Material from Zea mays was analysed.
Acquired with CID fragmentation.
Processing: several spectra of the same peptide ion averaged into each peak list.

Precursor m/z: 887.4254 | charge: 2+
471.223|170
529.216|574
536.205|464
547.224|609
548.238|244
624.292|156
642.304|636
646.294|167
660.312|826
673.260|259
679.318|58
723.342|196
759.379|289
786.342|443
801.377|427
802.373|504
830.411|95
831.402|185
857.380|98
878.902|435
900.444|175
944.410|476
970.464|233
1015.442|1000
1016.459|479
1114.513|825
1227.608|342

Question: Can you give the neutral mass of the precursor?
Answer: The calculation (m/z − 1.00728) × 2 returns 1772.836 Da.

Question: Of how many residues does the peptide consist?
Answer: 17 residues long.

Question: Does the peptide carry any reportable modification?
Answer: Yes (carbamidomethylation on C16).

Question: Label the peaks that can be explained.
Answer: y9 at 1015.442 | b7 at 660.312 | y10 at 1114.513 | b7-H2O at 642.304 | b6 at 547.224 | b6-H2O at 529.216 | y9+i at 1016.459 | y8 at 944.410 | y4 at 536.205 | y6 at 786.342 | precursor-NH3^2 at 878.902 | y15^2 at 801.377 | y11 at 1227.608 | b8 at 759.379 | y5 at 673.260 | b11-H2O at 970.464 | y7 at 857.380 | b9 at 830.411

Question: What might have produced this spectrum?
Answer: TASASEIVASALHDNC(cam)K 99%